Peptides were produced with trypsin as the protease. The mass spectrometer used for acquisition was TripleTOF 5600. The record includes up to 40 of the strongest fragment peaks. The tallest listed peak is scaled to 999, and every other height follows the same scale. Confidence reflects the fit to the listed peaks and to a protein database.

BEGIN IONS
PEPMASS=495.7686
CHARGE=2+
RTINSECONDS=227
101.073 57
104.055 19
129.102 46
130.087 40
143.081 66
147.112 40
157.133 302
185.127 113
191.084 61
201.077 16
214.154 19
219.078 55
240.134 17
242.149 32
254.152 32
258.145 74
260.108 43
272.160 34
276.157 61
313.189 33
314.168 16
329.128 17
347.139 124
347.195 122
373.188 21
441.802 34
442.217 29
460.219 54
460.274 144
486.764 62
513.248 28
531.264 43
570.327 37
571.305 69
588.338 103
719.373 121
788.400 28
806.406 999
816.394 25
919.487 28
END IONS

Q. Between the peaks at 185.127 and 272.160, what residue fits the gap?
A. Taking the difference yields 87.033, in agreement with serine (S), residue mass 87.032.

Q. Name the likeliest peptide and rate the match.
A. ALSMQLAEK
Conf.: 0.99

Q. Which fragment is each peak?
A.
m/z 806.406: y7
m/z 157.133: a2
m/z 460.274: y4
m/z 347.139: internal-SMQ
m/z 347.195: y3
m/z 719.373: y6
m/z 185.127: b2
m/z 588.338: y5
m/z 258.145: y2-H2O
m/z 571.305: y5-NH3
m/z 486.764: precursor-H2O^2+
m/z 276.157: y2
m/z 191.084: internal-SM-CO
m/z 219.078: internal-SM
m/z 460.219: internal-LSMQ
m/z 129.102: y1-H2O
m/z 531.264: b5
m/z 260.108: internal-MQ
m/z 130.087: y1-NH3
m/z 147.112: y1
m/z 570.327: y5-H2O
m/z 272.160: b3
m/z 313.189: internal-QLA
m/z 242.149: internal-QL
m/z 254.152: b3-H2O
m/z 919.487: y8
m/z 513.248: b5-H2O
m/z 788.400: y7-H2O
m/z 373.188: internal-MQL
m/z 104.055: imm M
m/z 214.154: internal-QL-CO
m/z 329.128: internal-SMQ-H2O